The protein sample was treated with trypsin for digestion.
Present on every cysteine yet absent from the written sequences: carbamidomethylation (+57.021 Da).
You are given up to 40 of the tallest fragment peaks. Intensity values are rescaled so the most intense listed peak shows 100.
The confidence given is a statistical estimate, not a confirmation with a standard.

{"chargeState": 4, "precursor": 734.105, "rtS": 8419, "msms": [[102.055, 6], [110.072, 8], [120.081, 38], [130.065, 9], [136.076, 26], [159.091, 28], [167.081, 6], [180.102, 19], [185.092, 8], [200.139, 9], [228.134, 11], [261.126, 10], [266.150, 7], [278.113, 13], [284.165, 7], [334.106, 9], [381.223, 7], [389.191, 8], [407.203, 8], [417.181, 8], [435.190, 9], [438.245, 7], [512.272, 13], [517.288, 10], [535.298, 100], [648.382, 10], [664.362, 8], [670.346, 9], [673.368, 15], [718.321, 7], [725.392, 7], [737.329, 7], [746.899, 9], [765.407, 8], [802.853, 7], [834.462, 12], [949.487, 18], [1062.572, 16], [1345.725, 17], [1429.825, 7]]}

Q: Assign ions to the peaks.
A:
102.055 immonium E
110.072 immonium H
120.081 immonium F
136.076 immonium Y
159.091 immonium W
167.081 internal SP-H2O
185.092 internal SP
200.139 internal NI-CO
228.134 internal NI
261.126 b2
278.113 internal YN
334.106 internal GEM[+15.9949]
381.223 y3
389.191 internal PGPH
417.181 b4-H2O
435.190 b4
438.245 y4
512.272 internal PSVLD
535.298 y5
648.382 y6
664.362 y12-H2O^2
673.368 y12^2
718.321 b6
746.899 y13^2
834.462 y7
949.487 y8
1062.572 y9
1345.725 y12

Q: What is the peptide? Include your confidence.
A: IM[+15.9949]SSPWGEM[+15.9949]YNIFPSVLDWIPGPHK
Match confidence: almost certain

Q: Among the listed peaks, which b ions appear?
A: b2, b4 and b6.